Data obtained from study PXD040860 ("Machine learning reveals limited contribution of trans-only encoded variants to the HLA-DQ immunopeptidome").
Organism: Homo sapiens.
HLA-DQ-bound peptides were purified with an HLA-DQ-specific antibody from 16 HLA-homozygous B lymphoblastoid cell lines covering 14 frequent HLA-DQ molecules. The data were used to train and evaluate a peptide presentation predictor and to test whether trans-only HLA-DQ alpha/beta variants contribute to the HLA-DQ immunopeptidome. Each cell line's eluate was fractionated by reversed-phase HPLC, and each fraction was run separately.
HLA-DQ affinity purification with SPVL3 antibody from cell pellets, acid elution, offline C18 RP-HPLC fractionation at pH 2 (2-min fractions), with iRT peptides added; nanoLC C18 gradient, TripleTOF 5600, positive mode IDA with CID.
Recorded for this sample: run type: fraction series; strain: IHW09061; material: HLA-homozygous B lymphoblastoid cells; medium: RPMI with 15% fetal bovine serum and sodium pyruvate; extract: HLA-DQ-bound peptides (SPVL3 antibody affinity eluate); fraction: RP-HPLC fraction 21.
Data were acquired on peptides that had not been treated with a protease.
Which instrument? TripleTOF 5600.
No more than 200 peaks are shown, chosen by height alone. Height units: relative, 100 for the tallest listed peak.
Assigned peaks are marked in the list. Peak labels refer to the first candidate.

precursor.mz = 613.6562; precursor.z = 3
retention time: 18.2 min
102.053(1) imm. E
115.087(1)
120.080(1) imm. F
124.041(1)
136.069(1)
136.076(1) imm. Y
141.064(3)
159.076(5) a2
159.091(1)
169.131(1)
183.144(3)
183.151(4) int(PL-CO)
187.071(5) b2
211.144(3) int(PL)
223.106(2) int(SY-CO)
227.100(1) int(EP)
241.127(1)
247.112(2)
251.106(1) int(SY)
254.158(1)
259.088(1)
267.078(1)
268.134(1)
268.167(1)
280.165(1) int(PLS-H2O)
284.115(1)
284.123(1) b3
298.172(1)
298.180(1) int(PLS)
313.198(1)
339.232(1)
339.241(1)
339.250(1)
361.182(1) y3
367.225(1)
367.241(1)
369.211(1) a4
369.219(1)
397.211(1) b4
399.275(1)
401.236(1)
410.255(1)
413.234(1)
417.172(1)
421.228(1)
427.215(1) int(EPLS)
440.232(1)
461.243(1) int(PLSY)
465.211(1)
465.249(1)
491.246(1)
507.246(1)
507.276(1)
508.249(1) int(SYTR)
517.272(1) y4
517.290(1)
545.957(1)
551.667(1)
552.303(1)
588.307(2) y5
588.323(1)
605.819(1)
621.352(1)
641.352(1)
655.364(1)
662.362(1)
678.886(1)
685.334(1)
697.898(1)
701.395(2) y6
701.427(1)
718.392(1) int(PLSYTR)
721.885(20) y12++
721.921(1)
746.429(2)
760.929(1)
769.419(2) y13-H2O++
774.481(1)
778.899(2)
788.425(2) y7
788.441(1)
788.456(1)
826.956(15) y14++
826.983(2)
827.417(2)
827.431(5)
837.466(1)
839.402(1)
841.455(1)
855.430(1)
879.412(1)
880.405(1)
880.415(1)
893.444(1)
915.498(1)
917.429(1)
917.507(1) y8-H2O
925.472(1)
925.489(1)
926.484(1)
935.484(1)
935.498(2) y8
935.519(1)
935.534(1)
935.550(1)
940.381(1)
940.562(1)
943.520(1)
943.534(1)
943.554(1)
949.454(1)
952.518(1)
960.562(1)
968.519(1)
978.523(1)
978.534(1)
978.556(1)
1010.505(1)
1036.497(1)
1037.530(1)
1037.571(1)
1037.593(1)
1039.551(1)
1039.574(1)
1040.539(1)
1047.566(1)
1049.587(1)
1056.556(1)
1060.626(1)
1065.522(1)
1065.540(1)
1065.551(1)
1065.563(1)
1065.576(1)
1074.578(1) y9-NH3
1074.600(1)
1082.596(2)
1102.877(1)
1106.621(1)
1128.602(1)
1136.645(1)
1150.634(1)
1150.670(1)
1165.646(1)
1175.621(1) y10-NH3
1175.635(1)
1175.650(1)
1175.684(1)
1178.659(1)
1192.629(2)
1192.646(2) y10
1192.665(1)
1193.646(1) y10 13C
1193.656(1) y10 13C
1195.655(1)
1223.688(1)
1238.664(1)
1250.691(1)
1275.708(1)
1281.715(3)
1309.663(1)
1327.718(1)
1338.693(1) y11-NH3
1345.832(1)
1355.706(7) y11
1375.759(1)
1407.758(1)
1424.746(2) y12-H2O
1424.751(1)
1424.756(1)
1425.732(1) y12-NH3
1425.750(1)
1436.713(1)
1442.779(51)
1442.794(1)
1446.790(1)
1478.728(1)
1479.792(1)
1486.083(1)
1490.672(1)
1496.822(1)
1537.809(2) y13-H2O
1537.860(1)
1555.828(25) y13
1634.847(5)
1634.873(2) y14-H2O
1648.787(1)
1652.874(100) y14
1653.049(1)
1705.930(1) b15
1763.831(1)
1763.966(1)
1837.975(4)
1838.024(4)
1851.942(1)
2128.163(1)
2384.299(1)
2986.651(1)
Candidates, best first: {"GEPLSYTRFSLARQVD": 0.99}
Mods: none
Precursor mass error: +7.9 ppm
Intensity explained: 58%
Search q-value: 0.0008
Protein: Transferrin receptor protein 1 (TFRC, P02786)
Protein positions: 15-30
Species: Homo sapiens
Neutral mass: 1837.947 Da
Order taken from the database: G1-E2, T7-R8, Q14-V15